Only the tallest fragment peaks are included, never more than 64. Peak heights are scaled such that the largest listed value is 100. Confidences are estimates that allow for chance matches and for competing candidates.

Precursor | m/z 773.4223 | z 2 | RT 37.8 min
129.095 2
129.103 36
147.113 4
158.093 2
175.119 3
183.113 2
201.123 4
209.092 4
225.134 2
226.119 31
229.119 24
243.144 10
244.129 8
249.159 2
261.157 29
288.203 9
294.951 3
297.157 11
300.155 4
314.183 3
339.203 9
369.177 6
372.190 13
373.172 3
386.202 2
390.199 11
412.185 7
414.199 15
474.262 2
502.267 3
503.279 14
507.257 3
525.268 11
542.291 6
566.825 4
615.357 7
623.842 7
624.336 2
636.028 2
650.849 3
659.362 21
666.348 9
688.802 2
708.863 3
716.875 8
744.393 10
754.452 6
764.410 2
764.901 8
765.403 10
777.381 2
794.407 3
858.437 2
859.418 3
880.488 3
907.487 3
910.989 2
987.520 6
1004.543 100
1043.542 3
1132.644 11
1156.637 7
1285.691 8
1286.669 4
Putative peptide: LDANKPIQYLENK
Assignment confidence: secure
Other possibilities: -
Mods: none | Calculated monoisotopic mass: 1544.8199 Da | Precursor mass error: +6.6 ppm | Intensity explained: 78% | Protein's organism: Homo sapiens | Measured neutral mass: 1544.830 Da | Residues whose order the peaks leave open: none
Assigned peaks: 129.103 -> y1-H2O, 147.113 -> y1, 201.123 -> a2, 229.119 -> b2, 243.144 -> y2-H2O, 244.129 -> y2-NH3, 261.157 -> y2, 300.155 -> b3, 314.183 -> internal ANK, 339.203 -> internal PIQ, 372.190 -> y3-H2O, 373.172 -> y3-NH3, 386.202 -> a4, 390.199 -> y3, 414.199 -> b4, 502.267 -> internal PIQY, 503.279 -> y4, 525.268 -> b5-NH3, 542.291 -> b5, 566.825 -> y9²⁺, 623.842 -> y10²⁺, 650.849 -> y11-NH3²⁺, 659.362 -> y11²⁺, 666.348 -> y5, 716.875 -> y12²⁺, 744.393 -> internal PIQYLE, 764.410 -> precursor-H2O²⁺, 764.901 -> precursor-NH3²⁺, 765.403 -> precursor-NH3²⁺ M+1, 777.381 -> y6-NH3, 794.407 -> y6, 880.488 -> b8, 907.487 -> y7, 987.520 -> y8-NH3, 1004.543 -> y8, 1043.542 -> b9, 1132.644 -> y9, 1156.637 -> b10, 1285.691 -> b11

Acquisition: Species of origin: Homo sapiens. The proteins were cleaved with trypsin. Frag. method: HCD.